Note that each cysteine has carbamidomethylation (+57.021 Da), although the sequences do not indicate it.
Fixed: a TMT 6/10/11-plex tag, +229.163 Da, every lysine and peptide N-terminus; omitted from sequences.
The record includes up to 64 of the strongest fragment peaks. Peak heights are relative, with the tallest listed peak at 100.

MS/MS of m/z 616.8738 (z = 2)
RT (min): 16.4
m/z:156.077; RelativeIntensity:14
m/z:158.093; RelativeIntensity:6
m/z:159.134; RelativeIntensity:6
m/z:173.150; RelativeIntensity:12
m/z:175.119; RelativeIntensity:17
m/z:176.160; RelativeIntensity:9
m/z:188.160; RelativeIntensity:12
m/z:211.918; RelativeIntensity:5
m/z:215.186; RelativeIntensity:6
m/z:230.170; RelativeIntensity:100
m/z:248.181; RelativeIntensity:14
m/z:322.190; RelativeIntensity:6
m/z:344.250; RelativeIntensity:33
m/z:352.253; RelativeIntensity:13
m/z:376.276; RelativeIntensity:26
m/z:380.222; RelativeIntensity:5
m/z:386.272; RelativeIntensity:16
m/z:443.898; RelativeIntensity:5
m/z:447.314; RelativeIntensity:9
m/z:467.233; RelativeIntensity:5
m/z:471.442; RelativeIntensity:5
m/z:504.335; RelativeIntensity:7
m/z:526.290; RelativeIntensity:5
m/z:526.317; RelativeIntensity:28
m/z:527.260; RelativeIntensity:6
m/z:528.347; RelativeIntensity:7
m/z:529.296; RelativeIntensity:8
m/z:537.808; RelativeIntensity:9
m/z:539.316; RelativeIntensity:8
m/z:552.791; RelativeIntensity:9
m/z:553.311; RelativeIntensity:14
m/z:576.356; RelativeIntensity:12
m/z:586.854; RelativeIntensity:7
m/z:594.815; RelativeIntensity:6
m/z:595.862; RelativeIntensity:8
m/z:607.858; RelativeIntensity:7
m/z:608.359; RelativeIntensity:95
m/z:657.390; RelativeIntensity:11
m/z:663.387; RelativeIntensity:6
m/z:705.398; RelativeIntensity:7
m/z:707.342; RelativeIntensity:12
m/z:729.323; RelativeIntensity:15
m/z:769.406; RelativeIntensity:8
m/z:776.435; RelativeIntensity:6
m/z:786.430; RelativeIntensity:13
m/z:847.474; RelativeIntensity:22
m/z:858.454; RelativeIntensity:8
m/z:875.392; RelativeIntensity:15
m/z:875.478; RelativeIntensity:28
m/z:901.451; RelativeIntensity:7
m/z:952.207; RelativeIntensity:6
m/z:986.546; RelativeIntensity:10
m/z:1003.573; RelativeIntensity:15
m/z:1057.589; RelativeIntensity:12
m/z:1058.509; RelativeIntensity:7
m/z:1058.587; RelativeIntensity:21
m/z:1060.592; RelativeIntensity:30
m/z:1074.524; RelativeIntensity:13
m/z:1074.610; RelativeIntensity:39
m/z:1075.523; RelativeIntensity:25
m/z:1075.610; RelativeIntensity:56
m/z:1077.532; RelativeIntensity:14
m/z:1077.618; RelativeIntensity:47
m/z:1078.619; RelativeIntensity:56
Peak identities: whole tag 230.170, precursor-NH3++ 608.359, y(1) 376.276, y(6) 847.474, b(1) 386.272, b(5) 786.430, y(3) 576.356, b(4) 657.390, y(2) 447.314, b(5)-NH3 769.406, y(4) 705.398, b(3) 528.347, y(5) 776.435
Shortlist:
1. RAAEEAK: 99%
Chemical formula: C47[13C]8H95N13[15N]2O16
Calculated monoisotopic mass: 1231.7290 Da
Precursor error: +3.3 ppm
Bonds covered: 6 of 6
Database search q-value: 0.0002
Taxon: Mus musculus

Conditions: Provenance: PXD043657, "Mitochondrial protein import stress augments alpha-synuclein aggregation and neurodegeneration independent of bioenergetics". This one is from Mus musculus. Conditions of this sample: material: spinal cord, Triton X-100 insoluble fraction; extract: 0.5% Triton X-100 insoluble fraction. Protease: trypsin. Spectra from Orbitrap Fusion Lumos.